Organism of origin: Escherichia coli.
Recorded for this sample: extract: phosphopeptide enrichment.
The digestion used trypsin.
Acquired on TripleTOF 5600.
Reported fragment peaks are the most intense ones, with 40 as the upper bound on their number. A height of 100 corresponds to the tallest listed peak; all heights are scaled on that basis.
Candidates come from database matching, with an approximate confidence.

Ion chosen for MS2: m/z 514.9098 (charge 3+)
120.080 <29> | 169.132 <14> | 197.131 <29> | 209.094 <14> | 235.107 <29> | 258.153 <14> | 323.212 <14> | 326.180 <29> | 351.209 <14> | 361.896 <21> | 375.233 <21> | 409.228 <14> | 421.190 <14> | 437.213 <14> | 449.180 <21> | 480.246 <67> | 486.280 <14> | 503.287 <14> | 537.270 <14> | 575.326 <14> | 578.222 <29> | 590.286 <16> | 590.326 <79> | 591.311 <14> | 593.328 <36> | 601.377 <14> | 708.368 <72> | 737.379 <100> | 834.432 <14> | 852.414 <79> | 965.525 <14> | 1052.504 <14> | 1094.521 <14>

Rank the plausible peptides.
AT(ph)PVELDFSQVEK
Probability correct: 99%
Lower-ranked matches: none found

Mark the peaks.
503.29 -> y4, 590.33 -> y5, 737.38 -> y6, 852.41 -> y7, 1094.52 -> y9, 449.18 -> b4, 578.22 -> b5, 351.21 -> b4-H3PO4, 480.25 -> b5-H3PO4, 593.33 -> b6-H3PO4, 708.37 -> b7-H3PO4, 197.13 -> internal-PV, 235.11 -> internal-FS, 120.08 -> F immonium